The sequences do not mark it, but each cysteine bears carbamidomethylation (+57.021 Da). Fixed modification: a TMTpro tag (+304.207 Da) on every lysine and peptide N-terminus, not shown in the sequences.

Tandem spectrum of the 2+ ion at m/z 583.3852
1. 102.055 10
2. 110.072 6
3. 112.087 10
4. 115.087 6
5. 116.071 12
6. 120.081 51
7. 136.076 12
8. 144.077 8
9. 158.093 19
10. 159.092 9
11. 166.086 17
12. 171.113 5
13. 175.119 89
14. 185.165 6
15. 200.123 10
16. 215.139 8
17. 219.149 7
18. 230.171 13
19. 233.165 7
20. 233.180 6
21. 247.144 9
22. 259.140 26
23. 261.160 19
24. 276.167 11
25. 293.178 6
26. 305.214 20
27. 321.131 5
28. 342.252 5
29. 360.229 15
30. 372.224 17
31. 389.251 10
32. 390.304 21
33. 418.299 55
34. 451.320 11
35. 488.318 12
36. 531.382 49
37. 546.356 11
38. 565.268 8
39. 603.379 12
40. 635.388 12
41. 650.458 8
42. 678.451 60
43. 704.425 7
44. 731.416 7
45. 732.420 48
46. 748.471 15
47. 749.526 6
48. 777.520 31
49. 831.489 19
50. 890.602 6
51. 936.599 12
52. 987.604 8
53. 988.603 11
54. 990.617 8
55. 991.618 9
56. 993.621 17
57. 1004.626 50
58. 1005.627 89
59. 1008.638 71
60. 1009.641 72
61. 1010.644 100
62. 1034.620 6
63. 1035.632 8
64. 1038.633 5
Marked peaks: 175.119 [y1 +R] | 276.167 [y2 +T] | 389.251 [y3 +L] | 488.318 [y4 +V] | 635.388 [y5 +F] | 748.471 [y6 +I] | 418.299 [b1 +L] | 531.382 [b2 +I] | 678.451 [b3 +F] | 777.520 [b4 +V] | 890.602 [b5 +L] | 158.093 [y1-NH3] | 259.140 [y2-NH3] | 372.224 [y3-NH3] | 390.304 [a1] | 650.458 [a3] | 749.526 [a4] | 360.229 [int. IFV] | 112.087 [imm R-NH3] | 120.081 [imm F] | 305.214 [intact tag]
Hits:
* LIFVLTR - confident
Modified residues: only the fixed ones; Matched intensity: 41%; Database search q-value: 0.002; Source protein: Transportin-2 (TNPO2, O14787); Peptide ends: one end was not made by the enzyme; Residues the ladder does not order: none

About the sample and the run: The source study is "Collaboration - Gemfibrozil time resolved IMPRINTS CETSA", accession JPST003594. The sample material stems from Homo sapiens. Recorded for this sample: strain: PC3; fraction: 7. The peptides come from proteins digested with trypsin. Spectra were recorded on Q Exactive using HCD fragmentation.